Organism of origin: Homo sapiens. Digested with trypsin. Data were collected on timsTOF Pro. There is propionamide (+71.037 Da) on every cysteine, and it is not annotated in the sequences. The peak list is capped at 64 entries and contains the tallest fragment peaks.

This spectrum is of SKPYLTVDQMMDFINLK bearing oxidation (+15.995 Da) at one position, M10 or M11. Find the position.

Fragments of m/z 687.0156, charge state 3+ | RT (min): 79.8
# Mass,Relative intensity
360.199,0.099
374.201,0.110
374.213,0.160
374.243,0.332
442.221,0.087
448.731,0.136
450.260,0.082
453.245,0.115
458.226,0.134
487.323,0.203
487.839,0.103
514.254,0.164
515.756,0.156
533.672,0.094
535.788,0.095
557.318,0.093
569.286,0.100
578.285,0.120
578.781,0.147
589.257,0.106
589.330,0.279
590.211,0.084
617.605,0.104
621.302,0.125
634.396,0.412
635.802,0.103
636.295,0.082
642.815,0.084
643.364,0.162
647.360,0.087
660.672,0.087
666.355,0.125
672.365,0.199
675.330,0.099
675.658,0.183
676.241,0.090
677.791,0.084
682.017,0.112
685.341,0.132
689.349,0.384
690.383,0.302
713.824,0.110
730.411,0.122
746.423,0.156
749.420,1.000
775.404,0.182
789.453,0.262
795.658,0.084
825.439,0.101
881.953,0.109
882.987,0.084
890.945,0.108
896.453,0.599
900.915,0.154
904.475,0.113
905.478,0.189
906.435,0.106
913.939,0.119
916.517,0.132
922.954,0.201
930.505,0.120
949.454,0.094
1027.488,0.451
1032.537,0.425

The modification is assigned to M11: SKPYLTVDQMM[Oxidation]DFINLK. There is a fit between y7^2 at 448.731 and y7 at 896.453 and M11, and none between y7^2 at 448.731 and y7 at 896.453 and M10.

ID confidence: 98%
Explained peaks:
- 374.243: y3
- 487.323: y4
- 634.396: y5
- 749.420: y6
- 896.453: y7
- 448.731: y7^2
- 1027.488: y8
- 514.254: y8^2
- 578.285: y9^2
- 635.802: y10^2
- 685.341: y11^2
- 589.330: b5
- 690.383: b6
- 789.453: b7
- 904.475: b8
- 1032.537: b9
- 569.286: y9-H2O^2
- 913.939: y15-NH3^2
- 672.365: b6-H2O
- 689.349: internal PYLTVD
- 578.781: y9^2 M+1